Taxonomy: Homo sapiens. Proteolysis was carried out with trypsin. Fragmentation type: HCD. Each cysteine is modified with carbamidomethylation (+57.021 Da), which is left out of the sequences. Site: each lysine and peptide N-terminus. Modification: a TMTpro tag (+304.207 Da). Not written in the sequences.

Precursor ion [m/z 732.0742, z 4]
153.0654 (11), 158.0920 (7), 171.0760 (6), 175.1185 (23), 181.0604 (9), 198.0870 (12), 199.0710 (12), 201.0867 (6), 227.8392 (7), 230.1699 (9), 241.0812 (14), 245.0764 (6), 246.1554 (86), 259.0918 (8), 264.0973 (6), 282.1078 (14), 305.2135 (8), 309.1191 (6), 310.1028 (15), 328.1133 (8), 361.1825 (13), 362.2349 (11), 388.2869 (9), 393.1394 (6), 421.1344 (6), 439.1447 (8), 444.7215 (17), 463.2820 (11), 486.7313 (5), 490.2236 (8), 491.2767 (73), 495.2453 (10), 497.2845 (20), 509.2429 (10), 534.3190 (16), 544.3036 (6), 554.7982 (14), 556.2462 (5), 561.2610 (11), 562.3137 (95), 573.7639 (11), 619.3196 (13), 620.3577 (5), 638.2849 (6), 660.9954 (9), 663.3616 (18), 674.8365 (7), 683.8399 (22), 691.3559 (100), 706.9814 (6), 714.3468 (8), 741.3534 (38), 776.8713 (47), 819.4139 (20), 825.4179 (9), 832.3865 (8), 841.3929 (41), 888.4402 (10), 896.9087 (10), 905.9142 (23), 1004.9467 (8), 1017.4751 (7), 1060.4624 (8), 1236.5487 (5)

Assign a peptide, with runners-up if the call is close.
* GEAEQS[Phospho]EEEADEEDKAEDAR	99%

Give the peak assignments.
158.0920 (y1-17), 175.1185 (y1), 201.0867 (internal EA), 241.0812 (internal EE-18), 245.0764 (internal DE), 246.1554 (y2), 259.0918 (internal EE), 305.2135 (whole tag), 361.1825 (y3), 362.2349 (b1), 463.2820 (a2), 490.2236 (y4), 491.2767 (b2), 497.2845 (y6(2+)), 534.3190 (a3), 544.3036 (b3-18), 554.7982 (y7(2+)), 561.2610 (y5), 562.3137 (b3), 619.3196 (y8(2+)), 663.3616 (a4), 674.8365 (y9-18(2+)), 683.8399 (y9(2+)), 691.3559 (b4), 741.3534 (y10(2+)), 776.8713 (y11(2+)), 819.4139 (b5), 832.3865 (y12-18(2+)), 841.3929 (y12(2+)), 888.4402 (b6-98), 896.9087 (y13-18(2+)), 905.9142 (y13(2+)), 1004.9467 (y15-98(2+)), 1017.4751 (b7-98)

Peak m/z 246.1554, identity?
m/z 246.1554 is assigned as y2, that is, the last 2 residues (AR), charge 1+.

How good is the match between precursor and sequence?
Theoretical m/z = 732.0746, thus error = -0.6 ppm.

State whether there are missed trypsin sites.
Yes; the enzyme missed 1, after K15.

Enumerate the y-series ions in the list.
y1, y2, y3, y4, y5, y6, y7, y8, y9, y10, y11, y12 and y13.